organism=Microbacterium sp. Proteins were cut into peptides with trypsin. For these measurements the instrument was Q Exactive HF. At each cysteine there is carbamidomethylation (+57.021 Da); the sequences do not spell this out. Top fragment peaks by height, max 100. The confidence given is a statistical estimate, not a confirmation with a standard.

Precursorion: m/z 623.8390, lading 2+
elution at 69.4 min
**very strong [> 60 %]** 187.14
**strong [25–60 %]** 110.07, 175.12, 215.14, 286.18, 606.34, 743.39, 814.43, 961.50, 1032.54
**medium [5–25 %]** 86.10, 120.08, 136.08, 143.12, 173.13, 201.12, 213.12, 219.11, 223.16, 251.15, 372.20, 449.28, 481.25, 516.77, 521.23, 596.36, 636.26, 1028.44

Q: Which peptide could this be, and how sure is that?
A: TLAFAHGFNIR (99%)

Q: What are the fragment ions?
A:
- y1, 175.12
- y5, 606.34
- y6, 743.39
- y6^2, 372.20
- y7, 814.43
- y8, 961.50
- y8^2, 481.25
- y9, 1032.54
- y9^2, 516.77
- b2, 215.14
- b3, 286.18
- a2, 187.14
- int(AF), 219.11
- imm L/I, 86.10
- imm H, 110.07
- imm F, 120.08

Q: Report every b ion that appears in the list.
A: b2 and b3.